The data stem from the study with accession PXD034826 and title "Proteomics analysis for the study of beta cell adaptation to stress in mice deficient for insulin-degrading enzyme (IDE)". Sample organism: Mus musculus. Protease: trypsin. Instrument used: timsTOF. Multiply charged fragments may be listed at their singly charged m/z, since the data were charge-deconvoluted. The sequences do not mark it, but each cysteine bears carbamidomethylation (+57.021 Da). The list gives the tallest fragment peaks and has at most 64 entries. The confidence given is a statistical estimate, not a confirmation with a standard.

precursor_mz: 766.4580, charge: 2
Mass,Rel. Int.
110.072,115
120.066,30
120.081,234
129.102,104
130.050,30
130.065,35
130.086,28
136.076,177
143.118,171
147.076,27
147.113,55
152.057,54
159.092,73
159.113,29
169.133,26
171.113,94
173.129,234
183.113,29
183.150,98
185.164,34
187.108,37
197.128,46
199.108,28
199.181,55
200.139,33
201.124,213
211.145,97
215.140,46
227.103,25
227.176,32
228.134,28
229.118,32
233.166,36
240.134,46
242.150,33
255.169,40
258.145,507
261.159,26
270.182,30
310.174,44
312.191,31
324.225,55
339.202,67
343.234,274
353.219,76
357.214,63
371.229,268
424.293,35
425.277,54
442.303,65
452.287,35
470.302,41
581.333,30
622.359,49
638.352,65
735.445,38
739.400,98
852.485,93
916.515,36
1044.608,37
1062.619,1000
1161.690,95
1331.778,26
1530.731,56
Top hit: SLGLVPLLTGGTLYK [confident, 99%]
Molecular formula: C72H122N16O20
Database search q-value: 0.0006
From protein: SEC24 homolog D, COPII coat complex component (Sec24d, Q6NXL1)
Stretches of unproven order: S1-L2, P6-L7, G11-L13
Peak identities: {"129.10": "y1-H2O", "130.09": "y1-NH3", "136.08": "Imm-Y", "143.12": "int. LG-CO", "147.11": "y1", "169.13": "int. VP-CO", "171.11": "int. LG", "173.13": "a2", "183.11": "b2-H2O", "183.15": "int. PL-CO", "197.13": "int. VP", "199.18": "int. LL-CO", "201.12": "b2", "211.15": "int. PL", "215.14": "int. LT", "227.18": "int. LL", "240.13": "b3-H2O", "258.15": "b3", "270.18": "int. GLV", "310.17": "y2", "343.23": "a4", "353.22": "b4-H2O", "371.23": "b4", "425.28": "int. PLLT", "442.30": "a5", "452.29": "b5-H2O", "470.30": "b5", "581.33": "y5", "638.35": "y6", "739.40": "y7", "852.49": "y8", "1044.61": "y10-H2O", "1062.62": "y10", "1161.69": "y11"}